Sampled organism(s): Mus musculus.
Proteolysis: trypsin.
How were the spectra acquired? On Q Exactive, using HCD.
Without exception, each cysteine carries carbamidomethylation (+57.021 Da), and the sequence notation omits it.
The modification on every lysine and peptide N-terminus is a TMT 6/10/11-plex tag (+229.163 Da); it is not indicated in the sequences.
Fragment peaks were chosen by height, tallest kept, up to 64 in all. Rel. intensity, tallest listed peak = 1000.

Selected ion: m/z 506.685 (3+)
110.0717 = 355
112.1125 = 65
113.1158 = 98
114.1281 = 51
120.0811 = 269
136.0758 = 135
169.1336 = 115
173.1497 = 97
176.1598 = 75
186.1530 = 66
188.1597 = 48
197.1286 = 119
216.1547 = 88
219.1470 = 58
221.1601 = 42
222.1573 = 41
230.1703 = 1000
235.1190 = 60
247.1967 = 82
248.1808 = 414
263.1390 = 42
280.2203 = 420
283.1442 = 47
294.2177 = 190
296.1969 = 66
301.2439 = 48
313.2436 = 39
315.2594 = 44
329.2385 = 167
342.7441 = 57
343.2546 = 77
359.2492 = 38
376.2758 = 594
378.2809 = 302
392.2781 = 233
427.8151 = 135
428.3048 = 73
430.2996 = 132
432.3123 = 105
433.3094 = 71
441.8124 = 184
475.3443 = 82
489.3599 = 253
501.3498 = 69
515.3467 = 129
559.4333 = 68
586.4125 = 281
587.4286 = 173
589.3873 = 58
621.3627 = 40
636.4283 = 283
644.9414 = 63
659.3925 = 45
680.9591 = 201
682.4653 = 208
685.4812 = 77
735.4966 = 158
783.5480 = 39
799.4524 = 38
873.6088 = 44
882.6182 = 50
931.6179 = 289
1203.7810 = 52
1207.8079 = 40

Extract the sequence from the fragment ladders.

The precursor has m/z 506.685 and charge 3+, which gives a neutral mass of 1517.033 Da.

Reading the y ions from the C-terminus, with water plus a proton (19.018) as the start:
y1 376.2758: +357.2580 = K(+229.16)
y2 489.3599: +113.0841 = L/I
y3 636.4283: +147.0684 = F
y4 735.4966: +99.0683 = V
y6 931.6179: +196.1213 = tentatively P + V, order unknown
From the end of the y ladder to the whole peptide (MH+): 586.42 = K(+229.16) with the terminal +229.16

b ions: N-terminus first, starting mass one proton (1.007):
b1 587.4286: +586.4213 = K(+229.16) with the terminal +229.16
b3 783.5480: +196.1194 = tentatively P + V, order unknown
b4 882.6182: +99.0702 = V
Beyond the last b ion, up to the whole peptide (MH+, less water): 617.41 = an unread stretch

Result: K<gap 196.1194>VFLK, incomplete where a mass is shown. L is written for L/I.

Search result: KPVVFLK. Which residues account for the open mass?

196.1194: PV, 196.121 by calculation
Its calculated mass is 1517.031 Da, and the precursor gives 1517.033.

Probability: 0.99
Fragment matches:
imm(F)	120.0811
cleaved tag	230.1703
b1²⁺	294.2177
int. PVV	296.1969
b2²⁺	342.7441
y1-NH3	359.2492
y1	376.2758
b3²⁺	392.2781
b4²⁺	441.8124
y2	489.3599
b5²⁺	515.3467
a1	559.4333
b1	587.4286
y3	636.4283
y4	735.4966
b3	783.5480
b4	882.6182
y6	931.6179